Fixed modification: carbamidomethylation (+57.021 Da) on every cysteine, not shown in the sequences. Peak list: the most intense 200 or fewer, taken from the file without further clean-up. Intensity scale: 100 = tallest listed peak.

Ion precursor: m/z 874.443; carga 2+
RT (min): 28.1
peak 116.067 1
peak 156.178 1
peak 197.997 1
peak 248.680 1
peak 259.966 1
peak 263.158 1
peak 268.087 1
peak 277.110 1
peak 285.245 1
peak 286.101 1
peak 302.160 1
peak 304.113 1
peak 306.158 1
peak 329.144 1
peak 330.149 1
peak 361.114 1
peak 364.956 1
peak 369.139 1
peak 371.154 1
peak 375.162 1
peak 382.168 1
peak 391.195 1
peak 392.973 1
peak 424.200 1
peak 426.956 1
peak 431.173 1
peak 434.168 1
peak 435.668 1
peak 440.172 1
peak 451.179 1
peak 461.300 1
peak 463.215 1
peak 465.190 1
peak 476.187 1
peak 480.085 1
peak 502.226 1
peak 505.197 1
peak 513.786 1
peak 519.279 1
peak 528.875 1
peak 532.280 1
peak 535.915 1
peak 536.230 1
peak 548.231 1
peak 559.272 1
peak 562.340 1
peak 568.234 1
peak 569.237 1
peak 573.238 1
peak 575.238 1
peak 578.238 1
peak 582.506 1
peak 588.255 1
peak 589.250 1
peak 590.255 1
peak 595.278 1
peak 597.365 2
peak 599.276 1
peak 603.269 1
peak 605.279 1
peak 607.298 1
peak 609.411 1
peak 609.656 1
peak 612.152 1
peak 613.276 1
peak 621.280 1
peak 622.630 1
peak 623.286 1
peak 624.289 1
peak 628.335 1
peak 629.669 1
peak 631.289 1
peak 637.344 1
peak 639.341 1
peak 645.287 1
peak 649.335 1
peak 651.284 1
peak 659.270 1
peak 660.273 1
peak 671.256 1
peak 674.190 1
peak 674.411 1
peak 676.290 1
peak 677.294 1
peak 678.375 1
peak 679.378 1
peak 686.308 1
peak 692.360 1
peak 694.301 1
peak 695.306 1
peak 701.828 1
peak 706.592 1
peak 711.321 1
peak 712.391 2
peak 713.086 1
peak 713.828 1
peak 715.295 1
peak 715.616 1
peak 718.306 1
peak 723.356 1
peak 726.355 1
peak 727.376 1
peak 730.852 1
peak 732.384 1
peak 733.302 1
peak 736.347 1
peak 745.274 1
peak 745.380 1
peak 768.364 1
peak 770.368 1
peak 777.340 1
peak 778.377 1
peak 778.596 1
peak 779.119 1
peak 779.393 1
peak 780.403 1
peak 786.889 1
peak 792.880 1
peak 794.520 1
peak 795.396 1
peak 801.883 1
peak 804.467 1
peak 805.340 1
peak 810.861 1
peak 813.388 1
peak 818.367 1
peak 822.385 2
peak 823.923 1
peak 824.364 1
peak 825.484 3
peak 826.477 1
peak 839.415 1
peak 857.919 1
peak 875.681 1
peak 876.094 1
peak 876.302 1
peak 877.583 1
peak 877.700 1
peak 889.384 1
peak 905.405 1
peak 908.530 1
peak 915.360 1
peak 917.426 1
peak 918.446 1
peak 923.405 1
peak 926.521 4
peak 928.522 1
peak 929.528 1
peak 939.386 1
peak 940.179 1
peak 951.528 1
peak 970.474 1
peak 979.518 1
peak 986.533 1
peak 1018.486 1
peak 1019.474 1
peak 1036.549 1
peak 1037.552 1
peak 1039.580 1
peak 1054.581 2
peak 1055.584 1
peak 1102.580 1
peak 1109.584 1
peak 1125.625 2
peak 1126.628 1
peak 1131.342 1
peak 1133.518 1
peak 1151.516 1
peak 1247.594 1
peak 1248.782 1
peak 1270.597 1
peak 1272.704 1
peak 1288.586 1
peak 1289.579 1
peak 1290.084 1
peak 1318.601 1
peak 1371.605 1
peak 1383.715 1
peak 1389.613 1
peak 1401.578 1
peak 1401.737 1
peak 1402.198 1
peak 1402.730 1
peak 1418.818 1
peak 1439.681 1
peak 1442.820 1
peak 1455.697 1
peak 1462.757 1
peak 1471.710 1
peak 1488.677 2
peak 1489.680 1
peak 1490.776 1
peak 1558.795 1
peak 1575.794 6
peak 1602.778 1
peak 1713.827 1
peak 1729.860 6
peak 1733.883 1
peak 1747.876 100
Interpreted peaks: parent+ 1747.876, y14+ 1575.794, y8+ 926.521, y7+ 825.484, y10+ 1125.625, b14+ 1488.677, y9+ 1054.581, y6+ 712.391, y5+ 597.365, b7+ 694.301, y15++ 823.923, y11+ 1272.704, y14-H2O++ 779.393, b5+ 476.187, b7-H2O+ 676.290, y8-H2O+ 908.530, y12+ 1401.737, b10-NH3+ 1019.474, y10+ isotope 1126.628, y14-NH3+ 1558.795, y9+ isotope 1055.584, b13-H2O++ 686.308, b15-NH3++ 792.880, y11-NH3++ 628.335, b9-H2O+ 905.405, y12-H2O++ 692.360, y9-NH3++ 519.279, b12+ 1288.586, b10-H2O+ 1018.486, int SSE-H2O 286.101, b11+ 1151.516, b13+ 1389.613, b11-H2O+ 1133.518, b4-H2O+ 329.144, y13-NH3+ 1471.710, int SSE 304.113, int SSEF 451.179, b7+ isotope 695.306, b14-NH3++ 736.347, b7-H2O+ isotope 677.294, y12-H2O+ 1383.715, b8-NH3+ 805.340, y12+ isotope 1402.730, b9+ 923.405, b14+ isotope 1489.680, b12+ isotope 1289.579, b13-H2O+ 1371.605, b4-H2O+ isotope 330.149
Leading candidate: TASSEFAQTIDHTVLK, very strong, 99%
Modified residues: none
Calculated mass: 1746.8788 Da
Intensity explained: 77%
Bonds covered: 13 of 15
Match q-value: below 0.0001
Organism: Periconia digitata
Measured neutral mass: 1746.871 Da
Order not fixed by the main ion series: L15-K16

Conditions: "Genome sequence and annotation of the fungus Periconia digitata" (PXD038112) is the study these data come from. Sample from Periconia digitata. Recorded for this sample: strain: Y3 (CNCM I-4278); material: mycelium. Digest: trypsin. Instrument = timsTOF Pro.